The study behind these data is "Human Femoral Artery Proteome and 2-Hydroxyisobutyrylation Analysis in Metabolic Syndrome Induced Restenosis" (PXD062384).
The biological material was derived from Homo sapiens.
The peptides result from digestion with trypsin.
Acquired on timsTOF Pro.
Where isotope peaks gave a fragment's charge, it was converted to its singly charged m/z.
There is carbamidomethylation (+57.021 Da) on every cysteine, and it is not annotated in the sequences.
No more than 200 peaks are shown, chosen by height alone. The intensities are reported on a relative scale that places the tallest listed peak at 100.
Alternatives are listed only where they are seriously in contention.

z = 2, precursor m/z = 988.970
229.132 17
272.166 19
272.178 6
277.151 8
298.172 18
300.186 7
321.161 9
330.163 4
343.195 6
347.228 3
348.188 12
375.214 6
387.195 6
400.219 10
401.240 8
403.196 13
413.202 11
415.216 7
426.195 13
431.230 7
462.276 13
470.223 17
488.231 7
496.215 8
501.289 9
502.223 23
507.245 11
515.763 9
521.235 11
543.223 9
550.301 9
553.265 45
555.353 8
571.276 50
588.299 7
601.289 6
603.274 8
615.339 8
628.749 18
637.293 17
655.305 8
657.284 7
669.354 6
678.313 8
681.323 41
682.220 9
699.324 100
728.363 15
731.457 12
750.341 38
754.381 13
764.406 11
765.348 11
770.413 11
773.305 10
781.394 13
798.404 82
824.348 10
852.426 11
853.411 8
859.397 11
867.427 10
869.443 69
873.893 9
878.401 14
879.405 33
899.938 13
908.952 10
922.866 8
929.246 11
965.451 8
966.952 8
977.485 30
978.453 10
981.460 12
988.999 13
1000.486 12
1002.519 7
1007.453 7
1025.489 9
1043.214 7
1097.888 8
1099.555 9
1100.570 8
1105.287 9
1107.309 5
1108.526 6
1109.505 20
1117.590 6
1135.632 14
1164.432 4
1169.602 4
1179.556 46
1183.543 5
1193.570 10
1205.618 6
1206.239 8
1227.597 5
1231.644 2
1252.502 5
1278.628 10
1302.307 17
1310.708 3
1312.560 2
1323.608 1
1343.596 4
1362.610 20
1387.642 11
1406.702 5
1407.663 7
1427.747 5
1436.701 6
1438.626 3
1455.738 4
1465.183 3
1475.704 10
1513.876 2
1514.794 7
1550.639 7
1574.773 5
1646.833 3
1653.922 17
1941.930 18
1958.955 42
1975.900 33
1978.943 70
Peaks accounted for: 387.195 (y3) | 502.223 (y4) | 603.274 (y5) | 750.341 (y6) | 878.401 (y7) | 977.485 (y8) | 1108.526 (y9) | 1179.556 (y10) | 1278.628 (y11) | 1406.702 (y12) | 298.172 (b3) | 413.202 (b4) | 470.223 (b5) | 571.276 (b6) | 699.324 (b7) | 798.404 (b8) | 869.443 (b9) | 1000.486 (b10) | 1099.555 (b11) | 1227.597 (b12) | 1475.704 (b14) | 553.265 (b6-H2O) | 681.323 (b7-H2O) | 852.426 (b9-NH3) | 400.219 (int. TQVA)
Ranked matches:
1) (+26.02)-IGTDGTQVAMVQFTDDPR (prob. 0.90)
Intensity explained: 39%
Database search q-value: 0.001
Organism: Homo sapiens
Neutral mass: 1975.925 Da
Order not fixed by the main ion series: I1-T3, D16-R18